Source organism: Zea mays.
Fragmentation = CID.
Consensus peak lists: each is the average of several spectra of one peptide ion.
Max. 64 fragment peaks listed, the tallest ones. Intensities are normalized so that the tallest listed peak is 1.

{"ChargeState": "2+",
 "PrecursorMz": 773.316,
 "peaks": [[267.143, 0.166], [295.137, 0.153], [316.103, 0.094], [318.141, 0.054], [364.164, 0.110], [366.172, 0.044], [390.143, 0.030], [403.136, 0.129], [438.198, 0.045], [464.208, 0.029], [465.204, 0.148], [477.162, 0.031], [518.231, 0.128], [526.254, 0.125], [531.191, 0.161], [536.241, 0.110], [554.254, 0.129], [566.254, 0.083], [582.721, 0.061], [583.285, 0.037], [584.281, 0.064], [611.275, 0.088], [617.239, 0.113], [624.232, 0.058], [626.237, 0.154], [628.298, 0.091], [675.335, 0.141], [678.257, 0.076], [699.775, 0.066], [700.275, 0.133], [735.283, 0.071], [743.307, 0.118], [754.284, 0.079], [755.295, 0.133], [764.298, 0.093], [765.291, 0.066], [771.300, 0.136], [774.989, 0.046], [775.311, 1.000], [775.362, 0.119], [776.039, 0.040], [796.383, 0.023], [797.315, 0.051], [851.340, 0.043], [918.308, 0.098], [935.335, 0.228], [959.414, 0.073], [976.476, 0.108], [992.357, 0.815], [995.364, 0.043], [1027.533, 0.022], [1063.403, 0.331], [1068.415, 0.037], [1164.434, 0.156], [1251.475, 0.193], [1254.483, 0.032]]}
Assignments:
y2 316.103
y3 403.136
y5 531.191
y6 678.257
y7 775.311
y8 935.335
y9 992.357
y10 1063.403
y11 1164.434
y11++ 582.721
y12 1251.475
y12++ 626.237
y13++ 699.775
b2 295.137
b5 554.254
b6 611.275
b7 771.300
y12-H2O++ 617.239
b3-H2O 364.164
b4-H2O 465.204
b5-H2O 536.241
a2 267.143
a5 526.254
a6 583.285
a7 743.307
p-H2O++ 764.298
int(TAGC(+57.02)) 390.143
Match: FFSTAGC(+57.02)PFGASC(+57.02)H
Probability correct: 99%
Molecular formula: C68H92N18O20S2; Bonds covered: 11 of 13